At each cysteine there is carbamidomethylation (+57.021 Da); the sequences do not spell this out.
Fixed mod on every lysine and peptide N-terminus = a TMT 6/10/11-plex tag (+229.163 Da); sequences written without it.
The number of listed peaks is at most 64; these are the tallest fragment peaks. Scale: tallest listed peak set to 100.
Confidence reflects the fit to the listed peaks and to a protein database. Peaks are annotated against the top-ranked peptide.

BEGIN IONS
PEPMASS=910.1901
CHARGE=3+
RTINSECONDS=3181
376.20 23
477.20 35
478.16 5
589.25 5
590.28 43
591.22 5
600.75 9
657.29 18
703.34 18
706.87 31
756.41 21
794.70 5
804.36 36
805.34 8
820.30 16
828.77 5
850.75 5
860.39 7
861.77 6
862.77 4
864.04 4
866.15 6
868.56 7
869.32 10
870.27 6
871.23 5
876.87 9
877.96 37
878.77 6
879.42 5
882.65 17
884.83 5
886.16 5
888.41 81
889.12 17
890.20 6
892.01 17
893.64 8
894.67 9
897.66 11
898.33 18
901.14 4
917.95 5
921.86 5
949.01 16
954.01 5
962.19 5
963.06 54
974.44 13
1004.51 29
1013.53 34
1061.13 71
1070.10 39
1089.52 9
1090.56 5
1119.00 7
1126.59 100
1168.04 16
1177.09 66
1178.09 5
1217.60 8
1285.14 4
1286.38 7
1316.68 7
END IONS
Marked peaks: y1 +K at 376.20 | y2 +T at 477.20 | y3 +I at 590.28 | y4 +L at 703.34 | y5 +T at 804.36 | y7 +GI at 974.44 | y8 +D at 1089.52 | y9 +Q at 1217.60 | y10 +V at 1316.68 | b5 at 869.32 | b8(2+) +W[+15.9949]EI at 657.29 | b9(2+) +V at 706.87 | b10(2+) +V at 756.41 | b11(2+) +Q at 820.30 | b12(2+) +D at 877.96 | b14(2+) +GI at 963.06 | b15(2+) +T at 1013.53 | b16(2+) +L at 1070.10 | b17(2+) +I at 1126.59 | b18(2+) +T at 1177.09 | b14-H2O(2+) at 954.01 | b16-H2O(2+) at 1061.13 | b18-H2O(2+) at 1168.04 | b15-H2O(2+) or y15(2+) at 1004.51 | y2 iso1 at 478.16 | y3 iso1 at 591.22 | y5 iso1 at 805.34 | b5 iso1 at 870.27 | y8 iso1 at 1090.56
Sequences that fit: {"QLNHFW[+15.9949]EIVVQDGITLITK": "65%"}

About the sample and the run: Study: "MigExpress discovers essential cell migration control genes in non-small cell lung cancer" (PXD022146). organism=Homo sapiens. Urea lysis, in-solution tryptic digestion, SepPAK cleanup, TMT10plex labelling, trimodal mixed-mode fractionation into 32 fractions; DDA multi-notch MS3 on Orbitrap Fusion Lumos, 1 h gradient per fraction. The sample: material: cultured cells (cell lysate); medium: RPMI with 10% FBS. Digest: trypsin. Fragment spectra were generated by CID and measured on Orbitrap Fusion Lumos. Fragments were measured at unit resolution, so match them within 0.5 m/z.